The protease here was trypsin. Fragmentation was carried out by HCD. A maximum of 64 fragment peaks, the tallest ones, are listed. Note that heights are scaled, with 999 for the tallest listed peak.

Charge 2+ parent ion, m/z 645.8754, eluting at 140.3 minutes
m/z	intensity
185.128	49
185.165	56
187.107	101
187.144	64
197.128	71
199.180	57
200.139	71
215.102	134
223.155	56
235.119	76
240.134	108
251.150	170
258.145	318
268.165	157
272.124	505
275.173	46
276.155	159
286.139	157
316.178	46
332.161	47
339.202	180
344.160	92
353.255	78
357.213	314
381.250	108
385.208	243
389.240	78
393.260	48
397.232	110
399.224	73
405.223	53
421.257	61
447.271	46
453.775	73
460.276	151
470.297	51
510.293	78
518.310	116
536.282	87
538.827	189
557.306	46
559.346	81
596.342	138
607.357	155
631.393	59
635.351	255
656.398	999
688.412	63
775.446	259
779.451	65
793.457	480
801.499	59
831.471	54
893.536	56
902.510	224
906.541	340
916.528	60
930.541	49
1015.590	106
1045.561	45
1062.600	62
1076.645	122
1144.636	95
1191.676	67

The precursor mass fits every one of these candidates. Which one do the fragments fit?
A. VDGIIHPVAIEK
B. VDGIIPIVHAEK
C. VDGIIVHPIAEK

(A)

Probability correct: 0.99
Peak identities:
| m/z | ion |
|---|---|
| 185.128 | int AI |
| 187.107 | a2 |
| 197.128 | int PV |
| 215.102 | b2 |
| 223.155 | int IH-CO |
| 235.119 | int HP |
| 251.150 | int IH |
| 258.145 | y2-H2O |
| 268.165 | int PVA |
| 272.124 | b3 |
| 276.155 | y2 |
| 286.139 | int DGI |
| 357.213 | a4 |
| 381.250 | int PVAI |
| 385.208 | b4 |
| 389.240 | y3 |
| 397.232 | y7 2+ |
| 399.224 | int DGII |
| 405.223 | int HPVA |
| 421.257 | int GIIH |
| 447.271 | int IHPV |
| 453.775 | y8 2+ |
| 460.276 | y4 |
| 510.293 | int PVAIE |
| 538.827 | y10 2+ |
| 559.346 | y5 |
| 596.342 | y11 2+ |
| 607.357 | a6 |
| 635.351 | b6 |
| 656.398 | y6 |
| 775.446 | y7-H2O |
| 793.457 | y7 |
| 831.471 | b8 |
| 902.510 | b9 |
| 906.541 | y8 |
| 1015.590 | b10 |
| 1076.645 | y10 |
| 1144.636 | b11 |
| 1191.676 | y11 |